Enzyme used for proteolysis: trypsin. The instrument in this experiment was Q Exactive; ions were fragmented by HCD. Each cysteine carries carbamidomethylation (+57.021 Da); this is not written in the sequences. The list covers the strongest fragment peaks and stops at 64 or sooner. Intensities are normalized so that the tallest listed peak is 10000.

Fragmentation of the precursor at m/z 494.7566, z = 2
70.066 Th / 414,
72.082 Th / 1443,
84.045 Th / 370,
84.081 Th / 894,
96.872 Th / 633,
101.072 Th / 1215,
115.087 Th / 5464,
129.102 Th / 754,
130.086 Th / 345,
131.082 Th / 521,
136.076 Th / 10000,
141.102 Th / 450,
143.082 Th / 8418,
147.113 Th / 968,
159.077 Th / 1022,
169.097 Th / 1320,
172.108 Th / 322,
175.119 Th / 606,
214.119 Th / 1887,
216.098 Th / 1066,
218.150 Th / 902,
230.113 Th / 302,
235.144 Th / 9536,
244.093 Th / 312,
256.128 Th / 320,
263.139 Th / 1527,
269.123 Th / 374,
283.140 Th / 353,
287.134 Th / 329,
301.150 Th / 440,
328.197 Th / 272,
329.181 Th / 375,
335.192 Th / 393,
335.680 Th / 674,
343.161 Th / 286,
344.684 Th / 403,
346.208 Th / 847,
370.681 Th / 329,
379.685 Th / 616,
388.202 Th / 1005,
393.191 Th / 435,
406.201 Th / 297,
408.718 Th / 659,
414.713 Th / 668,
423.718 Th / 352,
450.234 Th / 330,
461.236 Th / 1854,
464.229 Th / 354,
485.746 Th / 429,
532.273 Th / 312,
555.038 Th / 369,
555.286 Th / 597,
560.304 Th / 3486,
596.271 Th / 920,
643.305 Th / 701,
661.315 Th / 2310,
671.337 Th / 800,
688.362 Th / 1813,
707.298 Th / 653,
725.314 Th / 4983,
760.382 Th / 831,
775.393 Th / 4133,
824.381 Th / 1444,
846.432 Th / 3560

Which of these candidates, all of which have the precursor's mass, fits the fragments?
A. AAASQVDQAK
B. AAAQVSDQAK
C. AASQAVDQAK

AAASQVDQAK, candidate A. Match counts for b and y ions: 15 for A, 11 for B and 10 for C.

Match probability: 0.99
Ion assignments:
72.082,imm V
84.045,imm Q-NH3
84.081,imm K-NH3
101.072,imm Q
115.087,a2
129.102,y1-H2O
130.086,y1-NH3
131.082,internal AS-CO
143.082,b2
147.113,y1
159.077,internal AS
214.119,b3
216.098,internal SQ
218.150,y2
230.113,internal AAS
244.093,internal DQ
269.123,internal ASQ-H2O
283.140,b4-H2O
287.134,internal ASQ
301.150,b4
328.197,y3-H2O
329.181,y3-NH3
335.680,y6-H2O 2+
343.161,internal QVD
344.684,y6 2+
346.208,y3
379.685,y7-NH3 2+
388.202,y7 2+
414.713,y8-H2O 2+
423.718,y8 2+
450.234,y9-H2O 2+
461.236,y4
485.746,prec-H2O 2+
560.304,y5
643.305,b7
671.337,y6-NH3
688.362,y6
775.393,y7
846.432,y8